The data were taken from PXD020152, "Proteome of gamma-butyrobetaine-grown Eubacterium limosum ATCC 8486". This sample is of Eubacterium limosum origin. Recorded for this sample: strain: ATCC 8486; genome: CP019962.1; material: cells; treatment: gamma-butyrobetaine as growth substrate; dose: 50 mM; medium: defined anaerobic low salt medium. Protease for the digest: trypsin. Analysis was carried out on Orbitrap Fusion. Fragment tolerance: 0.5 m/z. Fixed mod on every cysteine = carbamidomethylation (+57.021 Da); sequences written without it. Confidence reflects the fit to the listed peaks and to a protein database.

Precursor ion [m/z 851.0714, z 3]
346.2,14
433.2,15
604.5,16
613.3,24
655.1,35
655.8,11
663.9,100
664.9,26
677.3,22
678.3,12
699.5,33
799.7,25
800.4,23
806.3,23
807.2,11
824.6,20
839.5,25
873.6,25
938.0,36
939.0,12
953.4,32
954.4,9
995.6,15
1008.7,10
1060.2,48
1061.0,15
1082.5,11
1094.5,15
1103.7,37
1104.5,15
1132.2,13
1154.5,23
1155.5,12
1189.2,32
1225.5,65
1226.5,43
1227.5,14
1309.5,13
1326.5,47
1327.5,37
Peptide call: KYIIATDTTFAPFEFEDESGNR (prob. 0.99)
PTMs: none; Chemical formula: C115H167N27O39; Calculated monoisotopic mass: 2550.1914 Da; Mass error: +0.4 ppm; Intensity explained: 79%; Bond coverage: 11 of 21; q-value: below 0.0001; Taxon: Eubacterium limosum; Neutral mass: 2550.192 Da; Order not shown by the fragments: K1-F10, P12-F13
Ions assigned: 346.2 -> y3, 433.2 -> y4, 604.5 -> b11-H2O(2+), 613.3 -> b11(2+), 663.9 -> y11(2+), 677.3 -> y6, 678.3 -> y6+i, 699.5 -> y12(2+), 800.4 -> b14(2+), 806.3 -> y7, 807.2 -> y7+i, 873.6 -> b15(2+), 938.0 -> b16(2+), 953.4 -> y8, 954.4 -> y8+i, 995.6 -> b17(2+), 1060.2 -> b18(2+), 1082.5 -> y9, 1094.5 -> b19-H2O(2+), 1103.7 -> b19(2+), 1132.2 -> b20(2+), 1154.5 -> b10, 1155.5 -> b10+i, 1189.2 -> b21(2+), 1225.5 -> b11, 1226.5 -> b11+i, 1309.5 -> y11-NH3, 1326.5 -> y11, 1327.5 -> y11+i